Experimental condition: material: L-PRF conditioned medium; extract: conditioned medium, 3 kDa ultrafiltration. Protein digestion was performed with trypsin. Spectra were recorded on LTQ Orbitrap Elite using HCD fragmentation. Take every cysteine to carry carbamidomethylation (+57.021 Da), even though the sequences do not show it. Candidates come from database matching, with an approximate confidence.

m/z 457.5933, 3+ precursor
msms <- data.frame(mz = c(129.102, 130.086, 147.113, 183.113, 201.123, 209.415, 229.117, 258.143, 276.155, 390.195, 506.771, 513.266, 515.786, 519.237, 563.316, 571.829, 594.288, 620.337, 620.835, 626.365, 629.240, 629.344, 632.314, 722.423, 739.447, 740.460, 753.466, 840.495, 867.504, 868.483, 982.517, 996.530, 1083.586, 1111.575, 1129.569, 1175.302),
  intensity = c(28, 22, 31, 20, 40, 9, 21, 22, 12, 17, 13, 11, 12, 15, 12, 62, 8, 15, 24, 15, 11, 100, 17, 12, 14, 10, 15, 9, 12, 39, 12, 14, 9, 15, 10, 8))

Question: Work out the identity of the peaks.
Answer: 129.102 -> y1-18; 130.086 -> y1-17; 147.113 -> y1; 201.123 -> a2; 229.117 -> b2; 258.143 -> y2-18; 276.155 -> y2; 390.195 -> y3; 506.771 -> y8-17^2; 519.237 -> y4; 563.316 -> y9-17^2; 571.829 -> y9^2; 620.337 -> y10-18^2; 620.835 -> y10-17^2; 626.365 -> b5; 629.344 -> y10^2; 632.314 -> y5; 722.423 -> b6-17; 739.447 -> b6

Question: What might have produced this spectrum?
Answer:
  LDLQRILENEK (prob. 0.99)